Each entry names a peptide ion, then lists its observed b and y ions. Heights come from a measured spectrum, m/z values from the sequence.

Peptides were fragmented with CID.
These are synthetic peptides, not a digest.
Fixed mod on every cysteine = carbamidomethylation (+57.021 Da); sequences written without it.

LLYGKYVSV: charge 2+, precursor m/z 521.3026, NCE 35
[205.118,9] y2, [227.175,32] b2, [304.187,1] y3, [390.239,7] b3, [408.219,13] y7^2, [447.260,1] b4, [462.763,12] b8^2, [464.761,2] y8^2, [467.250,2] y4, [595.345,2] y5
[652.366,16] y6, [815.430,100] y7, [837.487,19] b7, [924.519,6] b8, [928.514,2] y8

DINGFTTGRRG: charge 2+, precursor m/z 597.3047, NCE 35
[229.118,1] b2, [400.183,2] b4, [426.228,7] y8^2, [483.249,6] y9^2, [539.791,100] y10^2, [546.311,3] y5, [547.251,1] b5, [559.789,5] b10^2

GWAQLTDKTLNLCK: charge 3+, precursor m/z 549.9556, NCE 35
[244.108,16] b2, [307.143,1] y2, [315.145,4] b3, [324.181,1] y5^2, [420.228,3] y3, [438.752,3] y7^2, [443.204,2] b4, [450.732,2] b8^2, [496.266,6] y8^2, [501.256,10] b9^2
[534.270,24] y4, [556.288,2] b5, [557.798,4] b10^2, [603.332,12] y10^2, [614.820,2] b11^2, [647.354,6] y5, [657.336,2] b6, [667.361,21] y11^2, [671.362,2] b12^2, [702.879,100] y12^2
[748.402,3] y6, [751.377,5] b13^2, [1001.505,3] b9

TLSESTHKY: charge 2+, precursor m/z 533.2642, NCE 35
[182.081,3] y1, [215.139,25] b2, [302.171,4] b3, [310.176,16] y2, [378.680,5] b7^2, [426.198,56] y7^2, [431.214,2] b4, [447.235,7] y3, [482.740,9] y8^2, [518.246,4] b5
[548.283,4] y4, [635.315,22] y5, [756.352,10] b7, [764.357,11] y6, [851.389,100] y7, [884.447,6] b8, [964.473,1] y8